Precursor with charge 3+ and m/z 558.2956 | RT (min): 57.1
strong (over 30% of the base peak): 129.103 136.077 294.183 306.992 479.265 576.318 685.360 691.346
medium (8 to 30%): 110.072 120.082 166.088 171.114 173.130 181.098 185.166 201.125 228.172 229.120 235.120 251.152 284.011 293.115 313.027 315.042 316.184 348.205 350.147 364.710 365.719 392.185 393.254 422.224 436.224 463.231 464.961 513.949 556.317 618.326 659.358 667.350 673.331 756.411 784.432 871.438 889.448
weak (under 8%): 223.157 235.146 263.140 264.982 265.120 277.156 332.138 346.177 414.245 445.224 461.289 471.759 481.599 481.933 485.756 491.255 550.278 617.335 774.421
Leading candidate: DPHLLDPTVEYVKF
Chance of being right: 99%
Modified residues: none | Formula: C79H117N17O23 | Theoretical neutral mass: 1671.8508 Da | Explained intensity: 67% | Backbone bonds with an ion: 10 of 13 | From protein: Breast cancer anti-estrogen resistance protein 3 (BCAR3, O75815) | Position in protein: 107-120 | Stretches of unproven order: D1-H3, P7-T8
Annotation:
294.183 y(2)+
576.318 b(5)+
685.360 y(5)+
691.346 b(6)+
136.077 imm Y
479.265 int. HLLD
556.317 y(4)+
392.185 int. VEY
871.438 b(8)-H2O+
120.082 imm F
228.172 int. VK
235.120 int. PH
784.432 y(6)+
166.088 y(1)+
293.115 int. EY
229.120 int. LD
463.231 b(4)+
201.125 int. TV
889.448 b(8)+
393.254 y(3)+
251.152 int. HL
667.350 y(5)-H2O+
110.072 imm H
436.224 b(8)-H2O++
350.147 b(3)+
673.331 b(6)-H2O+
348.205 int. PHL
173.130 int. TV-CO
485.756 b(9)-H2O++
265.120 int. EY-CO
332.138 b(3)-H2O+
461.289 int. PHLL
346.177 b(6)++
277.156 y(2)-NH3+
263.140 int. YV
235.146 int. YV-CO
223.157 int. HL-CO
445.224 b(8)++
550.278 b(10)-H2O++
491.255 int. VEYV

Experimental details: The sample comes from Homo sapiens. For these spectra the fragmentation method was HCD.